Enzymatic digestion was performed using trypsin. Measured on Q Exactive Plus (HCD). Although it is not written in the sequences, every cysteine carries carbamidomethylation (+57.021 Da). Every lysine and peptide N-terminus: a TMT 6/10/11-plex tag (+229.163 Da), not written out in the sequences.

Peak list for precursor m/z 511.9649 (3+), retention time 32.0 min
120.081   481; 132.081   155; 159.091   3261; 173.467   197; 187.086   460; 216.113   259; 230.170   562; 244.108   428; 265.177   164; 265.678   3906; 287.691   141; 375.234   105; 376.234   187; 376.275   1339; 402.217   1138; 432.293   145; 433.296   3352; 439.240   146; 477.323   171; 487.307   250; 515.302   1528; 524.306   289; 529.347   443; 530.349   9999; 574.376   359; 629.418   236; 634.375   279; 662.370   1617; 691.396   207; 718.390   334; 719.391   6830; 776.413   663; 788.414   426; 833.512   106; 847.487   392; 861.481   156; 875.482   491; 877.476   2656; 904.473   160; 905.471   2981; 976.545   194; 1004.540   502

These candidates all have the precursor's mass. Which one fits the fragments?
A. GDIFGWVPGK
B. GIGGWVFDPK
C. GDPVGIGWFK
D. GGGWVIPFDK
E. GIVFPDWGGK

GDIFGWVPGK (A).

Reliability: firm
Peak labels: 376.275 = y1, 433.296 = y2, 530.349 = y3, 265.678 = y3^2+, 629.418 = y4, 402.217 = b2, 515.302 = b3, 662.370 = b4, 719.391 = b5, 905.471 = b6, 1004.540 = b7, 487.307 = a3, 634.375 = a4, 691.396 = a5, 877.476 = a6, 976.545 = a7, 216.113 = int(GW-CO), 244.108 = int(GW), 120.081 = immonium F, 159.091 = immonium W, 230.170 = intact tag